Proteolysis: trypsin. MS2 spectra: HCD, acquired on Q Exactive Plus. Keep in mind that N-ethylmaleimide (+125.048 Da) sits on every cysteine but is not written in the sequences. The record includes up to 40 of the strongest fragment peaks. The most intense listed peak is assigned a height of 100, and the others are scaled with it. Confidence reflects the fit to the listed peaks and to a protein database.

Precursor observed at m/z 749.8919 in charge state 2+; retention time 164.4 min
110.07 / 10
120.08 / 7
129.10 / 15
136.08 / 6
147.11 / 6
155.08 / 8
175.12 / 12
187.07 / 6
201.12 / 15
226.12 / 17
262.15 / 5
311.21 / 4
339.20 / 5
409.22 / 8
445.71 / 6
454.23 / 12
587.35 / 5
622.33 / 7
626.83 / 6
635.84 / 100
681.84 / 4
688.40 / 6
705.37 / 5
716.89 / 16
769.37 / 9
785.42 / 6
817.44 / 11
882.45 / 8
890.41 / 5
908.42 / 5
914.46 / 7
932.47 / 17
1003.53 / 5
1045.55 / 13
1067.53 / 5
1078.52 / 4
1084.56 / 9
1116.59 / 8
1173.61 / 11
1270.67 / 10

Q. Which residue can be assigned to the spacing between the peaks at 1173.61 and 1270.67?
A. The gap is 97.06, which matches proline (P), residue mass 97.05.

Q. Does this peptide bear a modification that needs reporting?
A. No, there is none to report.

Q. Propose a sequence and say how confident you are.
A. DLPGALDETGLIER, high

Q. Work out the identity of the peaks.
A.
635.84	y12^2+
932.47	y8
226.12	int PGA
201.12	a2
1045.55	y9
175.12	y1
454.23	b5
817.44	y7
1173.61	y11
1270.67	y12
155.08	int PG
1116.59	y10
914.46	y8-H2O
626.83	y12-H2O^2+
688.40	y6
339.20	int LPGA
587.35	y5

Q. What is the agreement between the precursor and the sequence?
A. The theoretical value, m/z 749.8910, yields a relative error of +1.2 ppm.

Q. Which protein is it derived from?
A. ADP-ribosylation factor-like protein 8 (Arl8, Q9VHV5), residues 133 to 146.

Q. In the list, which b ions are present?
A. b5.

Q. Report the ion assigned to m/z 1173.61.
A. The ion observed at m/z 1173.61 is y11. It represents the last 11 residues (GALDETGLIER), charge 1+.